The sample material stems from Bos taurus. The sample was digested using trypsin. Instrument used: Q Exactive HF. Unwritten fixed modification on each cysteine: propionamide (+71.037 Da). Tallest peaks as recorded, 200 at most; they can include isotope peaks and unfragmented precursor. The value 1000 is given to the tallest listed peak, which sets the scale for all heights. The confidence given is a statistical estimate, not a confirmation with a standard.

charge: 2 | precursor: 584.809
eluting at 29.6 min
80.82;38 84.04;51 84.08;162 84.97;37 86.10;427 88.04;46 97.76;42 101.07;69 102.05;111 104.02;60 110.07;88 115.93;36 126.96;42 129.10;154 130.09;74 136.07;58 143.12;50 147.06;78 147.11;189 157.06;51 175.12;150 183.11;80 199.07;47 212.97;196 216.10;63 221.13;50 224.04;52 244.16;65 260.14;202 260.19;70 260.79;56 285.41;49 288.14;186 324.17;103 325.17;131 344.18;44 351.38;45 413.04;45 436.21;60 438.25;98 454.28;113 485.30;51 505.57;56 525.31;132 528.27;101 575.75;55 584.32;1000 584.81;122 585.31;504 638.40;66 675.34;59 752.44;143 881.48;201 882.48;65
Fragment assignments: y1 +K 147.11, y2 +L 260.19, y4 +GH 454.28, y5 +A 525.31, y6 +I 638.40, y7 +N 752.44, y8 +E 881.48, y9++ +C 528.27, b2 +LC 288.14, y1-H2O 129.10, y1-NH3 130.09, a2 260.14, parent++ 584.81, Imm-E-H2O 84.04, Imm-K-NH3 84.08, Imm-L/I 86.10, Imm-E 102.05, Imm-H 110.07, y8 M+1 882.48
Best match: LCENIAGHLK [near certain, 99%]
PTMs: only the fixed ones
Elemental formula: C50H85N15O15S
Intensity explained: 42%
Cleavages seen: 8 of 9
Protein match: Catalase (CAT, P00432)
Residues whose order the peaks leave open: G7-H8